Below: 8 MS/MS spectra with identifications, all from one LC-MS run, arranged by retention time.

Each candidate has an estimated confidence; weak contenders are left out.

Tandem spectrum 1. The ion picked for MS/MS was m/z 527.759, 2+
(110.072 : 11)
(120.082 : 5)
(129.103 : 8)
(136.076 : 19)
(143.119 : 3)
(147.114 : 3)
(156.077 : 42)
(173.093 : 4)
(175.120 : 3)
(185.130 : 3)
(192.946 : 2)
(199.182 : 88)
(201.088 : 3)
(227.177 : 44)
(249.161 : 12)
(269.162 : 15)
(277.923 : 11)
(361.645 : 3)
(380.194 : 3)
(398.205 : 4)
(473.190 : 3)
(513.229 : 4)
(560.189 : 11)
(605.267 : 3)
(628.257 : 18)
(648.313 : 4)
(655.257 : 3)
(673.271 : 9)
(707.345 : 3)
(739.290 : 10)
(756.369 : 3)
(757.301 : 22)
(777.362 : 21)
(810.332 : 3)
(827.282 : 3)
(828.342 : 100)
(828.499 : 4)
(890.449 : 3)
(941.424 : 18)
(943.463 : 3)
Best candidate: LLAEDDELH
Match confidence: secure, 99%
Alternative assignments: none found
Modifications: none | Molecular formula: C45H71N11O18 | Organism: Homo sapiens | Measured neutral mass: 1053.503 Da
Interpreted peaks:
- 156.077: y1 +H
- 269.162: y2 +L
- 398.205: y3 +E
- 513.229: y4 +D
- 628.257: y5 +D
- 757.301: y6 +E
- 828.342: y7 +A
- 941.424: y8 +L
- 227.177: b2 +LL
- 380.194: y3-H2O
- 739.290: y6-H2O
- 810.332: y7-H2O
- 199.182: a2
- 173.093: int(AE-CO)
- 185.130: int(LA)
- 201.088: int(AE)
- 473.190: int(DDEL)
- 110.072: Imm-H

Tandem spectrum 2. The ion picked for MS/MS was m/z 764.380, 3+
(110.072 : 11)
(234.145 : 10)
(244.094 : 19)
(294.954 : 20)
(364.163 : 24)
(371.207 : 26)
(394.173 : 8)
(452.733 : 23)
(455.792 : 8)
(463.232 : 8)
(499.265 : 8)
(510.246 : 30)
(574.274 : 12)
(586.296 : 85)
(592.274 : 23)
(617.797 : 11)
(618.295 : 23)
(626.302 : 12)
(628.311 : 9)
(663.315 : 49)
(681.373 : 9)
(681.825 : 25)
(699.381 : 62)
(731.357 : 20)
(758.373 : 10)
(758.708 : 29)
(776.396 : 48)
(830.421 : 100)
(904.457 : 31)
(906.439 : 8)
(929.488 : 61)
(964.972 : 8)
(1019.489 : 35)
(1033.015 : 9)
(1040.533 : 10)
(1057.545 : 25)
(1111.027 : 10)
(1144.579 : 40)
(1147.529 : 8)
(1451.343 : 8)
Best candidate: PEHVEALQDQSQVMLSQHSK
Match confidence: secure, 99%
Alternative assignments: none found
Modifications: none | Molecular formula: C96H155N29O34S | Organism: Homo sapiens | Measured neutral mass: 2290.118 Da
Interpreted peaks:
- 234.145: y2 +SK
- 371.207: y3 +H
- 499.265: y4 +Q
- 586.296: y5 +S
- 699.381: y6 +L
- 830.421: y7 +M
- 929.488: y8 +V
- 1057.545: y9 +Q
- 1144.579: y10 +S
- 758.373: y13++ +QDQ
- 1033.015: y18++
- 364.163: b3 +PEH
- 463.232: b4 +V
- 592.274: b5 +E
- 663.315: b6 +A
- 776.396: b7 +L
- 904.457: b8 +Q
- 452.733: b8++
- 1019.489: b9 +D
- 510.246: b9++
- 1147.529: b10 +Q
- 574.274: b10++
- 617.797: b11++ +S
- 681.825: b12++ +Q
- 731.357: b13++ +V
- 681.373: y6-H2O
- 1040.533: y9-NH3
- 628.311: y11-NH3++
- 906.439: y16-NH3++
- 758.708: precursor-NH3+++
- 244.094: int(QD)
- 110.072: Imm-H

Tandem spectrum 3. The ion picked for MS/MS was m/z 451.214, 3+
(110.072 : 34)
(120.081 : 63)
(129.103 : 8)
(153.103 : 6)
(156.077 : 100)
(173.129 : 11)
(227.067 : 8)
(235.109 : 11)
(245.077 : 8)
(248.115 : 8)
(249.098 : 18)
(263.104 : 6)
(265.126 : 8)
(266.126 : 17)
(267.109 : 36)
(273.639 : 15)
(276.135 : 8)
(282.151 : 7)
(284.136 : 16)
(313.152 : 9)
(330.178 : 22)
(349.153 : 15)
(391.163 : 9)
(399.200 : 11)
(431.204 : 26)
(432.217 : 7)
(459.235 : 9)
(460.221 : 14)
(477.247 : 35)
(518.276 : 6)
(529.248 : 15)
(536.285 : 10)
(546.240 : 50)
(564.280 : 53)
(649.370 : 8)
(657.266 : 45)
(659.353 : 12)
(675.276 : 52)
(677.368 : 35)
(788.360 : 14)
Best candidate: KSNFSLEDFQH
Match confidence: secure, 99%
Alternative assignments: none found
Modifications: none | Molecular formula: C60H86N16O20 | Organism: Homo sapiens | Measured neutral mass: 1350.620 Da
Interpreted peaks:
- 156.077: y1 +H
- 284.136: y2 +Q
- 431.204: y3 +F
- 675.276: y5 +ED
- 788.360: y6 +L
- 330.178: b3 +KSN
- 477.247: b4 +F
- 564.280: b5 +S
- 677.368: b6 +L
- 266.126: y2-H2O
- 267.109: y2-NH3
- 657.266: y5-H2O
- 313.152: b3-NH3
- 459.235: b4-H2O
- 460.221: b4-NH3
- 273.639: b5-H2O++
- 659.353: b6-H2O
- 536.285: a5
- 649.370: a6
- 227.067: int(ED-H2O)
- 235.109: int(FS)
- 245.077: int(ED)
- 263.104: int(DF)
- 276.135: int(FQ)
- 349.153: int(SNF)
- 391.163: int(DFQ)
- 110.072: Imm-H
- 120.081: Imm-F

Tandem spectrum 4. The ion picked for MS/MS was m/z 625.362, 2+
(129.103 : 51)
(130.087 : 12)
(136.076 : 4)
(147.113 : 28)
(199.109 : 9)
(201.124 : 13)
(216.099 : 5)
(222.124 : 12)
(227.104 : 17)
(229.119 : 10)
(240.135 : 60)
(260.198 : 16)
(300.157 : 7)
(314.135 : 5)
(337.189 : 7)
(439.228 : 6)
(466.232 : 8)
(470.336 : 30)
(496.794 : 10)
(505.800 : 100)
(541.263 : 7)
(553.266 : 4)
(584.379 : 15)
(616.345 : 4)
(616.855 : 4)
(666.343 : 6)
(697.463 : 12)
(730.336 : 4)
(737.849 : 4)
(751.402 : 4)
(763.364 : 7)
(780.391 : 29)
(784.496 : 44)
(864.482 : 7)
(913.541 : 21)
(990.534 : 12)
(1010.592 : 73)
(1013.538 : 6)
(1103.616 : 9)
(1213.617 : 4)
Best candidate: [Gln->pyro-Glu]-QKPESLNPLIK
Match confidence: secure, 99%
Alternative assignments: none found
Modifications: cyclisation to pyroglutamate on the N-terminus | Molecular formula: C57H96N14O17 | Organism: Homo sapiens | Measured neutral mass: 1248.709 Da
Interpreted peaks:
- 147.113: y1 +K
- 260.198: y2 +I
- 470.336: y4 +PL
- 584.379: y5 +N
- 697.463: y6 +L
- 784.496: y7 +S
- 913.541: y8 +E
- 1010.592: y9 +P
- 505.800: y9++
- 240.135: b2 +[Gln->pyro-Glu]-QK
- 337.189: b3 +P
- 466.232: b4 +E
- 553.266: b5 +S
- 666.343: b6 +L
- 780.391: b7 +N
- 439.228: b8++ +P
- 990.534: b9 +L
- 1103.616: b10 +I
- 129.103: y1-H2O
- 130.087: y1-NH3
- 496.794: y9-H2O++
- 222.124: b2-H2O
- 763.364: b7-NH3
- 616.855: precursor-NH3++
- 199.109: int(PE-CO)
- 201.124: int(SL)
- 227.104: int(PE)
- 314.135: int(PES)
- 541.263: int(PESLN)

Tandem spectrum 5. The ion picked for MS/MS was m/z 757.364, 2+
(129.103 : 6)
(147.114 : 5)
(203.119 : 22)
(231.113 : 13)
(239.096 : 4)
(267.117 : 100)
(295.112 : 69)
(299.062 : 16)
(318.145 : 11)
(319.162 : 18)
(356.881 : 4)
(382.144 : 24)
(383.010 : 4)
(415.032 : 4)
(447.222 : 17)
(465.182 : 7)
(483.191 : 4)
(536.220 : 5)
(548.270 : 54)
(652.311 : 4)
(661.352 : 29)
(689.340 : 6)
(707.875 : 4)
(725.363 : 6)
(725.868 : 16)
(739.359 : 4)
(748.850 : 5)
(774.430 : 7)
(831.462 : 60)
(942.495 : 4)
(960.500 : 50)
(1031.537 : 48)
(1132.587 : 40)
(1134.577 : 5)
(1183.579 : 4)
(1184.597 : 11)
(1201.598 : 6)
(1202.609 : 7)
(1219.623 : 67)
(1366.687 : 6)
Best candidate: M[Oxidation]FSTAEGLLTQGDK
Match confidence: secure, 99%
Alternative assignments: none found
Modifications: oxidation on M1 | Molecular formula: C64H104N16O24S | Organism: Homo sapiens | Measured neutral mass: 1512.713 Da
Interpreted peaks:
- 147.114: y1 +K
- 319.162: y3 +GD
- 447.222: y4 +Q
- 548.270: y5 +T
- 661.352: y6 +L
- 774.430: y7 +L
- 831.462: y8 +G
- 960.500: y9 +E
- 1031.537: y10 +A
- 1132.587: y11 +T
- 1219.623: y12 +S
- 1366.687: y13 +F
- 295.112: b2 +M[Oxidation]F
- 382.144: b3 +S
- 483.191: b4 +T
- 129.103: y1-H2O
- 942.495: y9-H2O
- 1201.598: y12-H2O
- 1202.609: y12-NH3
- 231.113: b2-CH4SO
- 318.145: b3-CH4SO
- 465.182: b4-H2O
- 536.220: b5-H2O
- 267.117: a2
- 725.363: precursor-CH4SO++
- 748.850: precursor-NH3++

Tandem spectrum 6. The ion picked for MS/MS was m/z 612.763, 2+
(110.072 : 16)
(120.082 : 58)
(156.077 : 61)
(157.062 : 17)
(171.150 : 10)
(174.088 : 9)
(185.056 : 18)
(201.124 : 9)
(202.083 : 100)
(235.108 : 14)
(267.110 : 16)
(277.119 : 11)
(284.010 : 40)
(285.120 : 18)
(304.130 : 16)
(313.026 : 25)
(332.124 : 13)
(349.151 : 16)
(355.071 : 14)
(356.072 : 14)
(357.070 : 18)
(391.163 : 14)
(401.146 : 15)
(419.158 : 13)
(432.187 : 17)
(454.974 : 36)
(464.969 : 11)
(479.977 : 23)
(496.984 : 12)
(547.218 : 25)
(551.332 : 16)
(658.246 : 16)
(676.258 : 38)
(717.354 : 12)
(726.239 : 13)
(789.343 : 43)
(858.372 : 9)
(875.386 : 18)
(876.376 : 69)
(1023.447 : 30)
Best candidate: SNFSLEDFQ[Deamidated]H
Match confidence: secure, 99%
Alternative assignments: none found
Modifications: deamidation on Q9 | Molecular formula: C54H73N13O20 | Organism: Homo sapiens | Measured neutral mass: 1223.511 Da
Interpreted peaks:
- 156.077: y1 +H
- 285.120: y2 +Q[Deamidated]
- 432.187: y3 +F
- 547.218: y4 +D
- 676.258: y5 +E
- 789.343: y6 +L
- 876.376: y7 +S
- 1023.447: y8 +F
- 202.083: b2 +SN
- 349.151: b3 +F
- 267.110: y2-H2O
- 658.246: y5-H2O
- 858.372: y7-H2O
- 185.056: b2-NH3
- 332.124: b3-NH3
- 419.158: b4-NH3
- 174.088: a2
- 201.124: int(SL)
- 235.108: int(FS)
- 277.119: int(FQ[Deamidated])
- 110.072: Imm-H
- 120.082: Imm-F

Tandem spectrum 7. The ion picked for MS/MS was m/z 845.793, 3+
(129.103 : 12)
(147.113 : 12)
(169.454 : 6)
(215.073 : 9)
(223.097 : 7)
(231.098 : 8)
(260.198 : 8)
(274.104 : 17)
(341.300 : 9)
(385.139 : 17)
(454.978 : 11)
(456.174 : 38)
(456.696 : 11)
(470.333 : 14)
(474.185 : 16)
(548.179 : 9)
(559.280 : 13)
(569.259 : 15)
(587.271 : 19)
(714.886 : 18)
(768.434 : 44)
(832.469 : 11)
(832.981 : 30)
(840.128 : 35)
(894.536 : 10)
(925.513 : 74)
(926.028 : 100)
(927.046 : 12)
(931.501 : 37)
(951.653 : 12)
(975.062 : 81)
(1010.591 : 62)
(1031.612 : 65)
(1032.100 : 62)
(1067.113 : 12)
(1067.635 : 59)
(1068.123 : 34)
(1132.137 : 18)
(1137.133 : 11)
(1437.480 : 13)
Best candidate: N[Deamidated]GTEALVWLFHQKPESLNPLIK
Match confidence: probable, 90%
Alternative assignments: none found
Modifications: deamidation on N1 | Molecular formula: C118H183N29O33 | Organism: Homo sapiens | Measured neutral mass: 2534.357 Da
Interpreted peaks:
- 147.113: y1 +K
- 260.198: y2 +I
- 470.333: y4 +PL
- 1010.591: y9
- 832.469: y14++
- 925.513: y15++ +W
- 975.062: y16++ +V
- 1031.612: y17++ +L
- 1067.113: y18++ +A
- 274.104: b3 +N[Deamidated]GT
- 474.185: b5 +EA
- 587.271: b6 +L
- 129.103: y1-H2O
- 385.139: b4-H2O
- 456.174: b5-H2O
- 569.259: b6-H2O
- 840.128: precursor-NH3+++
- 231.098: int(TE)

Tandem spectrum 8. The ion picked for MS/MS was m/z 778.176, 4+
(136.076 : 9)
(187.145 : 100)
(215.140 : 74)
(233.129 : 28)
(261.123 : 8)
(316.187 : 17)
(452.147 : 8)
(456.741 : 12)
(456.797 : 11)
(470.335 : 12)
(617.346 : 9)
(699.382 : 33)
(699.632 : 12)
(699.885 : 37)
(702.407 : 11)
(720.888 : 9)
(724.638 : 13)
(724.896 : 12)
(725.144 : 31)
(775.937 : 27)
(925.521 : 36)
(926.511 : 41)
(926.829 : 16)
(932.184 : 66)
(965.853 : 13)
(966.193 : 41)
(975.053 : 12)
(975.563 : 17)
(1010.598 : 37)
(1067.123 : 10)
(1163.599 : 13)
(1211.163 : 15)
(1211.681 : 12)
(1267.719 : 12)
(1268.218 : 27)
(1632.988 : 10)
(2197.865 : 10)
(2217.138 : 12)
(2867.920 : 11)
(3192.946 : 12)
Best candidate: TLTPYNGTEALVWLFHQKPESLNPLIK
Match confidence: probable, 90%
Alternative assignments: none found
Modifications: none | Molecular formula: C146H225N35O40 | Organism: Homo sapiens | Measured neutral mass: 3108.675 Da
Interpreted peaks:
- 187.145: y3++ +LIK
- 470.335: y4 +P
- 1010.598: y9
- 702.407: y12++ +HQK
- 775.937: y13++ +F
- 925.521: y15++ +WL
- 617.346: y15+++
- 975.053: y16++ +V
- 1067.123: y18++ +AL
- 699.382: y24++++
- 965.853: y25+++ +T
- 724.638: y25++++
- 215.140: b2 +TL
- 316.187: b3 +T
- 1163.599: b20++
- 233.129: int(PY-CO)
- 261.123: int(PY)
- 136.076: Imm-Y
- 699.632: y24++++ isotope
- 699.885: y24++++ 2nd isotope
- 966.193: y25+++ isotope
- 975.563: y16++ isotope

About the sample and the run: In terms of species, the sample is from Homo sapiens. Fragment ions were generated by HCD.